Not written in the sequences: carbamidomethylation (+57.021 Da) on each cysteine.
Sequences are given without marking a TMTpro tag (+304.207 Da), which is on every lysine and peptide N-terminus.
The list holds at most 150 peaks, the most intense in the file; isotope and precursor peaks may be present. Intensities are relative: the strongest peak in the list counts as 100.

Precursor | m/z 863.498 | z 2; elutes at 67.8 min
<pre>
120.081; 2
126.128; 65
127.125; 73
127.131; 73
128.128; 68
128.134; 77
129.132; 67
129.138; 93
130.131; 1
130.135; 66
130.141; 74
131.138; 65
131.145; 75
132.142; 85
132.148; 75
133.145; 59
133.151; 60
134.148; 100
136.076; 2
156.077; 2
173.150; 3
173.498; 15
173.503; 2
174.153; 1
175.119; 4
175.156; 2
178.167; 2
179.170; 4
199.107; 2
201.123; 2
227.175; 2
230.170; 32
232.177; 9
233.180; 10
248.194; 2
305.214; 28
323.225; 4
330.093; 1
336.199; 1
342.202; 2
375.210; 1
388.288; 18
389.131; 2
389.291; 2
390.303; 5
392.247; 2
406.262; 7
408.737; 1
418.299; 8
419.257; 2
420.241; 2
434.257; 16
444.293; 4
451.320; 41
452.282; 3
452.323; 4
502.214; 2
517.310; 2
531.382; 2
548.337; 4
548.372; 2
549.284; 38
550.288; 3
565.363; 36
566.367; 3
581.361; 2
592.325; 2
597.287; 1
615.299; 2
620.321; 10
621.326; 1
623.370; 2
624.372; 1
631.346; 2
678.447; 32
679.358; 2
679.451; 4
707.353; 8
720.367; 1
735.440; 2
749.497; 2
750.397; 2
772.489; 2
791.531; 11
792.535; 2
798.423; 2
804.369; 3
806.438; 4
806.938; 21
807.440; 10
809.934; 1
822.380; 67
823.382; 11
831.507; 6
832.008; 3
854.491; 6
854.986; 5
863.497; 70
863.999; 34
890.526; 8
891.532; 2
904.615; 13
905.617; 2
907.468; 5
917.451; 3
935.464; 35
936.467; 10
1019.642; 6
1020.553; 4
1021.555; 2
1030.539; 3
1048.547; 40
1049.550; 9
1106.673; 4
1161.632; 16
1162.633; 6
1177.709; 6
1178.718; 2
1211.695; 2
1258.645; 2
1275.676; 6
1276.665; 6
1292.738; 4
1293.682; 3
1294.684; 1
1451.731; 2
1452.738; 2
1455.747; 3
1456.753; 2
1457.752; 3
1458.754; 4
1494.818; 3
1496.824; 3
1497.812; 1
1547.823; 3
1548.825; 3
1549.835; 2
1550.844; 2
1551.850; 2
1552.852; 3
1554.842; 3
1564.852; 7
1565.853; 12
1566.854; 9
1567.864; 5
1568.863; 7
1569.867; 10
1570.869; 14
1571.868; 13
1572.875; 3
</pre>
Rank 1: EDASDLLLNK
Estimated probability: 0.99
Modifications: only the fixed ones; Chemical formula: C63[13C]14H130N14[15N]4O25; Calculated mass: 1724.9806 Da; Cleavages seen: 9 of 9; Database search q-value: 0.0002; Organism: Rattus norvegicus; Measured neutral mass: 1724.981 Da
Fragment matches:
reporter: 126.128
reporter: 127.125
reporter: 127.131
reporter: 128.128
reporter: 128.134
reporter: 129.132
reporter: 129.138
reporter: 130.131
reporter: 130.135
reporter: 130.141
reporter: 131.138
reporter: 131.145
reporter: 132.142
reporter: 132.148
reporter: 133.145
reporter: 133.151
reporter: 134.148
int. LL: 227.175
cleaved tag: 305.214
int. DLL: 342.202
int. DASD: 389.131
a1: 406.262
b1: 434.257
y1: 451.320
y1+i: 452.323
y2-17: 548.337
b2: 549.284
b2+i: 550.288
y2: 565.363
y2+i: 566.367
a3: 592.325
b3: 620.321
b3+i: 621.326
y3: 678.447
a4: 679.358
y3+i: 679.451
b4: 707.353
y4: 791.531
y4+i: 792.535
b5-18: 804.369
b5: 822.380
b5+i: 823.382
precursor-18(2+): 854.491
precursor-18(2+)+i: 854.986
precursor(2+): 863.497
precursor(2+)+i: 863.999
y5: 904.615
y5+i: 905.617
a6: 907.468
b6-18: 917.451
b6: 935.464
b6+i: 936.467
y6: 1019.642
a7: 1020.553
a7+i: 1021.555
b7-18: 1030.539
b7: 1048.547
b7+i: 1049.550
y7: 1106.673
b8: 1161.632
b8+i: 1162.633
y8: 1177.709
y8+i: 1178.718
b9-17: 1258.645
b9: 1275.676
y9: 1292.738

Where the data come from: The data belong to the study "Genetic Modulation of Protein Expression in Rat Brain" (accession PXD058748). Organism(s): Rattus norvegicus. Experimental condition: material: whole brain. Protein cleavage by trypsin. The mass spectrometer used was Orbitrap Fusion, with HCD as the fragmentation method.